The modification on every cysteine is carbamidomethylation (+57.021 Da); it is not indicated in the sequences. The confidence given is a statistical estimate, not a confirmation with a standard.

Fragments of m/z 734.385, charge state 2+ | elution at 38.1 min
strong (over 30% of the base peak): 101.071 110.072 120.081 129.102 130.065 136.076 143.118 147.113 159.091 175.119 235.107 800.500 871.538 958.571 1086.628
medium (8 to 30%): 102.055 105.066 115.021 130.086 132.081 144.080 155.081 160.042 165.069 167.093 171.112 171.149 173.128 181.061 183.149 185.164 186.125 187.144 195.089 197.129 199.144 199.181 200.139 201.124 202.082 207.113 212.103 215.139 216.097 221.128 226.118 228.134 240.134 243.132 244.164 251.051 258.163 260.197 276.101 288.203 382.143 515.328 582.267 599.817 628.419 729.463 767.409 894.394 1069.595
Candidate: AYM(ox)QSAATLNLLR
Match confidence: very high
Other possibilities: nothing close
PTMs: oxidation on M3; Elemental formula: C63H106N18O20S; Share of listed intensity explained: 35%; Cleavages seen: 10 of 12; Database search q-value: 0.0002; Neutral mass: 1466.755 Da; Residues whose order the peaks leave open: A1-Y2, N10-L11
Fragment annotation: 136.08: imm(Y), 175.12: y1, 958.57: y9, 1086.63: y10, 800.50: y7, 101.07: imm(Q), 871.54: y8, 235.11: b2, 207.11: a2, 729.46: y6, 1069.60: y10-NH3, 288.20: y2, 382.14: b3, 628.42: y5, 515.33: y4

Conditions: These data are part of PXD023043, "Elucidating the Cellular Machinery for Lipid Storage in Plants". The sample was prepared from Nicotiana benthamiana. The study searches for proteins that interact with lipid droplet biogenesis factors in plants. GFP-tagged Arabidopsis LDIP and SEIPIN1 (with or without co-expressed LEC2) or free GFP were transiently expressed in Nicotiana benthamiana leaves and captured on GFP-Trap beads, and co-purified proteins were identified by mass spectrometry. Sample conditions: material: leaf GFP affinity capture eluate; extract: GFP-Trap pull-down, in-gel trypsin digest. Digestion enzyme: trypsin. For these measurements the instrument was Q Exactive.